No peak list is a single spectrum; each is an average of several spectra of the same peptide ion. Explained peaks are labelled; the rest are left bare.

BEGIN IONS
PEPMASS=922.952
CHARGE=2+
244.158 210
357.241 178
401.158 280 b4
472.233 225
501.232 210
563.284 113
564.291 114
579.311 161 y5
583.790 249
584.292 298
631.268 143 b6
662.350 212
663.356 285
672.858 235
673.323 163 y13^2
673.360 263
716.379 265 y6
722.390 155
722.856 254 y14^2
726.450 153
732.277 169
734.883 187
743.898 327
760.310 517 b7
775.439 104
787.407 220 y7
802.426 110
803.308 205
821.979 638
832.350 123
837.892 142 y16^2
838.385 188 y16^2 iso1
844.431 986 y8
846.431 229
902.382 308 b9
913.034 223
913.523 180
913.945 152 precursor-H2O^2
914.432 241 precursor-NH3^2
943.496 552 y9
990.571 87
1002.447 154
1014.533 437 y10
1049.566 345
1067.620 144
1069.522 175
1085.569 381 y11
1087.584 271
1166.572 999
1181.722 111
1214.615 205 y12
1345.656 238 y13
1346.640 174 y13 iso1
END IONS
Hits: {"AVDDVMEAAVGAHFSGLR": "high, 99%"}
Mods: none | Elemental formula: C79H125N23O26S | Bonds covered: 11 of 17 | Residues the ladder does not order: A1-V2, F14-R18

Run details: Derived from Zea mays. The method of fragmentation was CID.